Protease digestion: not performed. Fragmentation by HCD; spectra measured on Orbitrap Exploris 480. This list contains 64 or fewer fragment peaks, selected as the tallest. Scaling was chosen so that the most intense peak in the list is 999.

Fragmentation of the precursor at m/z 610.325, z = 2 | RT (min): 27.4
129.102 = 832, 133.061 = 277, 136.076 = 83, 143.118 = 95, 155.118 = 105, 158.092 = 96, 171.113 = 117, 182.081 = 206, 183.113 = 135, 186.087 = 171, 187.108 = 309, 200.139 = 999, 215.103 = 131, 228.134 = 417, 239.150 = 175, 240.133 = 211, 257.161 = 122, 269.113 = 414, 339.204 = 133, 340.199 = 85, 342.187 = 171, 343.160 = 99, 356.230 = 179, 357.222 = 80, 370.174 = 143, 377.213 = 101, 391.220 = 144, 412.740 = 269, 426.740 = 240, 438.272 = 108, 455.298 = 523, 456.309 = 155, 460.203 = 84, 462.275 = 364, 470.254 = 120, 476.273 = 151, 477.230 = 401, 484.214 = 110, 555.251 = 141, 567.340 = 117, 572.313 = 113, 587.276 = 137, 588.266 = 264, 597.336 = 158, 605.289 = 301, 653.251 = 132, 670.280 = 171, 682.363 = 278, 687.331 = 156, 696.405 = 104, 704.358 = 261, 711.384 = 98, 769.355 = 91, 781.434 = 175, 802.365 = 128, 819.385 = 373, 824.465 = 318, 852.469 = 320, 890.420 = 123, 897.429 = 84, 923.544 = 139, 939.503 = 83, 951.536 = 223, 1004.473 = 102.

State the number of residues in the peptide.
11 residues in total.

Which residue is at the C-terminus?
Residue: tyrosine (Y).

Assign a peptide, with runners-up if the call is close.
ARNPKDVAVSY
ID confidence: high

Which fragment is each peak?
  182.081 y1
  269.113 y2
  342.187 b3
  567.340 b5
  682.363 b6
  781.434 b7
  391.220 b7²⁺
  852.469 b8
  426.740 b8²⁺
  951.536 b9
  476.273 b9²⁺
  923.544 a9
  136.076 Y immonium